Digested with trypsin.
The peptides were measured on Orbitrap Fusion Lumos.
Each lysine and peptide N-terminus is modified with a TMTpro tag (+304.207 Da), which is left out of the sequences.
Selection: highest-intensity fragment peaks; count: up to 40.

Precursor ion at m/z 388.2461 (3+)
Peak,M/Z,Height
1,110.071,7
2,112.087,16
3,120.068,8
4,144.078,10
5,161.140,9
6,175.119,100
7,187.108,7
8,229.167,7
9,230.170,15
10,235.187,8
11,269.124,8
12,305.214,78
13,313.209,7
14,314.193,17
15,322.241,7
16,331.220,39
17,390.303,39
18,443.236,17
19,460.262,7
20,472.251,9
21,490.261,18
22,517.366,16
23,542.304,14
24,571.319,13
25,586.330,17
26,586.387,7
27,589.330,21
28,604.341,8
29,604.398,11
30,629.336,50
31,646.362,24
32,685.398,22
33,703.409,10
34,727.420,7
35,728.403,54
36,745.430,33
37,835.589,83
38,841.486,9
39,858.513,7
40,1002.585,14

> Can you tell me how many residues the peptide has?
A total of 7 residues.

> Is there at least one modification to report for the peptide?
No, there is none to report.

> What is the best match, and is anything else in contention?
IVSVERR (confidence 99%)

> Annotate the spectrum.
175.119 [y1] | 305.214 [intact tag] | 728.403 [y6-NH3] | 629.336 [y5-NH3] | 331.220 [y2] | 390.303 [a1] | 745.430 [y6] | 646.362 [y5] | 314.193 [y2-NH3] | 443.236 [y3-NH3] | 517.366 [b2] | 112.087 [immonium R-NH3] | 542.304 [y4-NH3] | 604.398 [b3] | 472.251 [int SVER] | 187.108 [int VS] | 586.387 [b3-H2O] | 460.262 [y3] | 313.209 [y2-H2O] | 727.420 [y6-H2O]

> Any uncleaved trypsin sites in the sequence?
1 missed, following R6.

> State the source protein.
Caveolae-associated protein 2 (Cavin2, Q63918), residues 262 to 268.

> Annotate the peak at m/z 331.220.
The peak at m/z 331.220 is assigned to y2, which represents the last 2 residues (RR), charge 1+.